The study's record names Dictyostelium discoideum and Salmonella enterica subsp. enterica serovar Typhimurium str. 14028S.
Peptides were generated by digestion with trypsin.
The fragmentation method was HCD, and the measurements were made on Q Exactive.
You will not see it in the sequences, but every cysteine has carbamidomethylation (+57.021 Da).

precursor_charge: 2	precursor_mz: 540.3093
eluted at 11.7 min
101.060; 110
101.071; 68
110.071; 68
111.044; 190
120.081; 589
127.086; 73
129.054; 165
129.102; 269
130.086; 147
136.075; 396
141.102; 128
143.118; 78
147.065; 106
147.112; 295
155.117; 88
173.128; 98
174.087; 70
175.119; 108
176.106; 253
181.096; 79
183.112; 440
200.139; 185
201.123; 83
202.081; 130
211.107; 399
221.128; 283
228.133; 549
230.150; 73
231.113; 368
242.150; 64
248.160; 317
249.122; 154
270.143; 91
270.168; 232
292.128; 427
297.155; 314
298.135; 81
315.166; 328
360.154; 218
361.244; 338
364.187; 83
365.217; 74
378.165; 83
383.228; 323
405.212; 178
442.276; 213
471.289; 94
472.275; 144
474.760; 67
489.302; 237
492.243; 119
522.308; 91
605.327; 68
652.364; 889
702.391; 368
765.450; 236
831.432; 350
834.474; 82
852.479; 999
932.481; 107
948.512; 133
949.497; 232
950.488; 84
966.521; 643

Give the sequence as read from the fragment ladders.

The precursor ion at m/z 540.3093 carries charge 2+, so its neutral mass is 1078.604 Da.

y series, reading in from the C-terminus, initial value water plus a proton (19.018):
y1 147.112: +128.094 = K
y2 248.160: +101.048 = T
y3 361.244: +113.084 = L/I
y4 489.302: +128.058 = Q
y5 652.364: +163.062 = Y
y6 765.450: +113.086 = L/I
y7 852.479: +87.029 = S
y8 966.521: +114.042 = N
The gap from the last y ion to the whole peptide (MH+) is 113.09, which corresponds to L/I

b series, N-terminal end first, starting from the mass of a proton (1.007):
b2 228.133: +227.126 = a gap that may be A + R, or L/I + N, or Q + V (this step gives no order)
b3 315.166: +87.033 = S

Matched to INSLYQLTK, 1078.602 Da calc. Telling L from I takes more than these masses.

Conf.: very strong, 99%
Peak identities: 147.112 (y1), 248.160 (y2), 361.244 (y3), 489.302 (y4), 652.364 (y5), 765.450 (y6), 383.228 (y6++), 852.479 (y7), 966.521 (y8), 228.133 (b2), 315.166 (b3), 129.102 (y1-H2O), 130.086 (y1-NH3), 230.150 (y2-H2O), 471.289 (y4-H2O), 472.275 (y4-NH3), 834.474 (y7-H2O), 948.512 (y8-H2O), 949.497 (y8-NH3), 474.760 (y8-H2O++), 211.107 (b2-NH3), 297.155 (b3-H2O), 200.139 (a2), 173.128 (internal SL-CO), 174.087 (internal NS-CO), 183.112 (internal SL-H2O), 201.123 (internal SL), 202.081 (internal NS), 242.150 (internal QL), 292.128 (internal YQ), 364.187 (internal SLY), 405.212 (internal LYQ), 492.243 (internal SLYQ), 101.071 (Imm-Q), 136.075 (Imm-Y)